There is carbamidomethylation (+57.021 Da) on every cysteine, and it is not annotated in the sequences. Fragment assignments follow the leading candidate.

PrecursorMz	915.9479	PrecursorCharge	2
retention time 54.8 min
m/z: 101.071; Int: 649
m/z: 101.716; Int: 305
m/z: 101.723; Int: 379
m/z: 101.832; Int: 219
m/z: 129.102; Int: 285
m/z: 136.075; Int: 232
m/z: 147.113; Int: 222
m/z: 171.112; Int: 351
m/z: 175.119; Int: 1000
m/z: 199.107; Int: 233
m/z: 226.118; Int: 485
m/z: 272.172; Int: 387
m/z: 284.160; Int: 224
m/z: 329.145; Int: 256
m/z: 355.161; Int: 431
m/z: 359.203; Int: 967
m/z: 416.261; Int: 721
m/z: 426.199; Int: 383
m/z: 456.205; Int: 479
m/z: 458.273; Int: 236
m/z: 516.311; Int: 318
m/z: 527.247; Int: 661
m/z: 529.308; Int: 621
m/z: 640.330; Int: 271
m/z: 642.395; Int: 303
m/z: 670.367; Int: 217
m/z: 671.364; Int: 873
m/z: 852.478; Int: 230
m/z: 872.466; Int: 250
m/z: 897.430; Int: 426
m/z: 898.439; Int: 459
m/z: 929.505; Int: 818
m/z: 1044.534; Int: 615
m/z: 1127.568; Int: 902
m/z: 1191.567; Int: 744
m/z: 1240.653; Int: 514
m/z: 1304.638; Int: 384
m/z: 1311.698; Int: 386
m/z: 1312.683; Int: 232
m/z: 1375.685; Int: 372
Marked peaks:
175.12,y1
272.17,y2
359.20,y3
458.27,y4
529.31,y5
642.40,y6
929.51,y9
1044.53,y10
1191.57,y11
1304.64,y12
1375.69,y13
199.11,b2
456.21,b4
527.25,b5
640.33,b6
1127.57,y11-CH4SO
1240.65,y12-CH4SO
1311.70,y13-CH4SO
171.11,a2
226.12,internal-PQ
284.16,internal-VSP
329.15,internal-QEA
355.16,internal-PQE
426.20,internal-PQEA
101.07,Q immonium
Sequence: TPQEAIM[Oxidation]DGTEIAVSPR 0.99
Mods: oxidation on M7
Chemical formula: C76H127N21O29S
Precursor error: -0.9 ppm
Share of listed intensity explained: 70%
Residues the ladder does not order: T1-P2, Q3-E4, G9-E11

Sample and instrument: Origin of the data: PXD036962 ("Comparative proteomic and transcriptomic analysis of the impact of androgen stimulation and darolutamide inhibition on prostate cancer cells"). Organism(s): Homo sapiens. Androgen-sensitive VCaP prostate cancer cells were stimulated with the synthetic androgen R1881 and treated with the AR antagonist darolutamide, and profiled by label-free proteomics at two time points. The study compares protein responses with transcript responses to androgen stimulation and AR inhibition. Sample conditions: strain: VCaP; material: prostate cancer cell line. Digestion enzyme: trypsin. MS instrument: Q Exactive Plus | fragmentation: HCD.